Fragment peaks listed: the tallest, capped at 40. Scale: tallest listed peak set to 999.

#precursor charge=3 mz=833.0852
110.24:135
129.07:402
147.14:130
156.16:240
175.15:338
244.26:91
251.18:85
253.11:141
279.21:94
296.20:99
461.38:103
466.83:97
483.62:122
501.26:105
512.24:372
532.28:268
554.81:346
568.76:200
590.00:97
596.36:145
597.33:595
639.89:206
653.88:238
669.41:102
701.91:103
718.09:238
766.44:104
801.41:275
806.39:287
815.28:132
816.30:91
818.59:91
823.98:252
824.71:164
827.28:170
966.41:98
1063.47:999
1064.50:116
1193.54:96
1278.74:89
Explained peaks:
175.15: y1
461.38: y4
1063.47: y9
532.28: y9^2
596.36: y10^2
296.20: b2
669.41: b5
512.24: b8^2
568.76: b9^2
1193.54: b10
597.33: b10^2
653.88: b11^2
718.09: b12^2
279.21: b2-NH3
483.62: y8^2 or b7^2
766.44: y14^2 or b13^2
806.39: y7 or b6
966.41: y8 or b7
827.28: precursor-H2O^3
110.24: imm H
1064.50: y9 M+1
Best match: [Delta:H(2)C(2)]-IRFPEHC[Carbamidomethyl]GIGIKPC[Carbamidomethyl]SEEGTKR - 0.80
Neutral mass: 2496.234 Da

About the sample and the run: The sample: organism: Salmonella enterica serovar Typhimurium; material: cells; medium: M9CA medium with glucose. Peptides were generated by digestion with trypsin. Note that the instrument was Orbitrap Fusion Lumos. Fragment m/z values are accurate only to about 0.5.